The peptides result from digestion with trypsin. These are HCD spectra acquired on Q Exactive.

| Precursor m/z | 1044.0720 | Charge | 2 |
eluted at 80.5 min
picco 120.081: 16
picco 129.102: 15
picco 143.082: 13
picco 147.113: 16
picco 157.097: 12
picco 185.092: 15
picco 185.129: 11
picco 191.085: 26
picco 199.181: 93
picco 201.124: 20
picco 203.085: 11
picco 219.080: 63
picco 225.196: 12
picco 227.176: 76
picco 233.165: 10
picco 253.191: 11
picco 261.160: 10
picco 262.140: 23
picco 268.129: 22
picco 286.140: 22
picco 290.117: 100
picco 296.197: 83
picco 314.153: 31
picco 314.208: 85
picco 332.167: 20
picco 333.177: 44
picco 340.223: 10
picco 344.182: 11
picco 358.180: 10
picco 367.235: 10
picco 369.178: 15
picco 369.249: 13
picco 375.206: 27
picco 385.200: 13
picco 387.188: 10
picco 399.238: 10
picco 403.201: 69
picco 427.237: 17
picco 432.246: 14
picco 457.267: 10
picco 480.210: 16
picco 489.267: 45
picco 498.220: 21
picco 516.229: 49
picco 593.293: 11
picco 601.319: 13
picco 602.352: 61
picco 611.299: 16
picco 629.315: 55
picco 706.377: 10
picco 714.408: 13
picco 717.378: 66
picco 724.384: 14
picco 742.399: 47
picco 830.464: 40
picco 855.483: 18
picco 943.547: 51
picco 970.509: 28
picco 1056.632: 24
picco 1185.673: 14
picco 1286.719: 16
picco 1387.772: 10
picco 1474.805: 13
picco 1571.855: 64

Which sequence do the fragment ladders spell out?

The precursor at m/z 1044.0720, charge 2+, has a neutral mass of 2086.129 Da.

The y ions, taken from the C-terminus, build up from water plus a proton (19.018):
y1 147.113: +128.095 = K
y2 262.140: +115.027 = D
y3 333.177: +71.037 = A
y4 432.246: +99.069 = V
y5 489.267: +57.021 = G
y6 602.352: +113.085 = L/I
y7 717.378: +115.026 = D
y8 830.464: +113.086 = L/I
y9 943.547: +113.083 = L/I
y10 1056.632: +113.085 = L/I
y11 1185.673: +129.041 = E
y12 1286.719: +101.046 = T
y13 1387.772: +101.053 = T
y14 1474.805: +87.033 = S
y15 1571.855: +97.050 = P
Step from the last y ion to MH+: 515.28 = residues left unassigned

b-ion series, N-terminus onward, starting at 1.007 (a proton):
b2 227.176: +226.169 = perhaps L/I + L/I
b3 314.208: +87.032 = S

Given the precursor mass, the b ion at 314.208 and the y ion at 1571.855 break bonds that are 202.08 apart: tentatively A + M, or T + T, order unknown

Putting the steps together: <226.169>S<202.08>PSTTELLLDLGVADK. This is not a full sequence. L is written for L/I.

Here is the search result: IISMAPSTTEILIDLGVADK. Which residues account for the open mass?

II weighs 226.168, for the gap of 226.169.
MA weighs 202.078, for the gap of 202.08.
The peptide's calculated mass is 2086.123 Da.

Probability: 99%
Fragment ions:
290.117: internal-SMA
199.181: a2
314.208: b3
296.197: b3-18
227.176: b2
403.201: internal-ISMA
717.378: y7
1571.855: y15
219.080: internal-SM
602.352: y6
629.315: internal-PSTTEI
943.547: y9
516.229: internal-PSTTE
489.267: y5
333.177: y3
830.464: y8
314.153: internal-ISM-18
191.085: internal-SM-28
1056.632: y10
262.140: y2
268.129: internal-PST-18
286.140: internal-PST
201.124: internal-IS
332.167: internal-ISM
427.237: b4-18
1286.719: y12
147.113: y1
185.092: internal-PS
129.102: y1-18
1185.673: y11
432.246: y4
1474.805: y14
157.097: internal-GV
344.182: internal-TEI
203.085: internal-MA
387.188: internal-PSTT
1387.772: y13
457.267: internal-TEIL